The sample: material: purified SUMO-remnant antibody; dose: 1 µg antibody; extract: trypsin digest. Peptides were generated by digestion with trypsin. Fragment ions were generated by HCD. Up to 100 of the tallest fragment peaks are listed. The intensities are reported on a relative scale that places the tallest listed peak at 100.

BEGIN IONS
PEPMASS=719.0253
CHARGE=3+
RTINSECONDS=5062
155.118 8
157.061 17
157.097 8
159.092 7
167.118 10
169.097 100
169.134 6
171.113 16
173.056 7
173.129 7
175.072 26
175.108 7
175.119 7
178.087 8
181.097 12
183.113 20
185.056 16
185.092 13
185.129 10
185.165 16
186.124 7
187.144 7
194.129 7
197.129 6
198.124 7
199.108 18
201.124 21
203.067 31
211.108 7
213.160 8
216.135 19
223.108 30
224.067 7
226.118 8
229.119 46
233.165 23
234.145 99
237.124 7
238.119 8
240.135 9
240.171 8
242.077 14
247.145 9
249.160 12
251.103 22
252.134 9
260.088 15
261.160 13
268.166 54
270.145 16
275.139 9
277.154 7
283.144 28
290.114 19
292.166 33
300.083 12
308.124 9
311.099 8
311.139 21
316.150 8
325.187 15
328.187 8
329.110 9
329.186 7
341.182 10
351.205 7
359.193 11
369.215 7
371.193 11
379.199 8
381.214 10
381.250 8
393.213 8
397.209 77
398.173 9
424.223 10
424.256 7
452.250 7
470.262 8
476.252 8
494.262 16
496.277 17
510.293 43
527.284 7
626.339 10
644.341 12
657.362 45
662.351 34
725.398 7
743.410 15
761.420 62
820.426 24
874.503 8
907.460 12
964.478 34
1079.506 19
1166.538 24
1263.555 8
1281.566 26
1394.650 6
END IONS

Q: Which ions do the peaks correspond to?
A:
y2 +SK	234.145
y3 +Y	397.209
y3(2+)	199.108
y4 +L	510.293
y5 +F	657.362
y5(2+)	329.186
y6 +Y	820.426
y7 +S	907.460
y8 +G	964.478
y9 +D	1079.506
y10 +S	1166.538
y11 +D	1281.566
y12 +L	1394.650
b2 +YK	292.166
b3 +T	393.213
b4 +T	494.262
b6 +PA	662.351
b7 +V	761.420
b7(2+)	381.214
b8 +L	874.503
y2-H2O	216.135
y3-H2O	379.199
y11-H2O	1263.555
b2-NH3	275.139
b4-H2O	476.252
b6-H2O	644.341
b7-H2O	743.410
internal PA	169.097
internal AV	171.113
internal DG	173.056
internal DS-CO	175.072
internal DS-H2O	185.056
internal VL-CO	185.165
internal LD-CO	201.124
internal DS	203.067
internal VL	213.160
internal SY-CO	223.108
internal LD	229.119
internal FL-CO	233.165
internal SDG-H2O	242.077
internal LY-CO	249.160
internal SY	251.103
internal TPA-H2O	252.134
internal SDG	260.088
internal FL	261.160
internal PAV	268.166
internal TPA	270.145
internal LY	277.154
internal YF-CO	283.144
internal GSY-H2O	290.114
internal GSY	308.124
internal YF	311.139
internal LDS	316.150
internal VLD	328.187
internal TPAV	369.215
internal TTPA	371.193
internal PAVL	381.250
internal SYF	398.173
internal YFL	424.223
internal PAVLD	496.277

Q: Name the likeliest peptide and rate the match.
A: YKTTPAVLDSDGSYFLYSK - secure

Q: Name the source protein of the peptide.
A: Immunoglobulin heavy constant mu (IGHM, G1THZ6, Oryctolagus cuniculus), residues 281 to 299.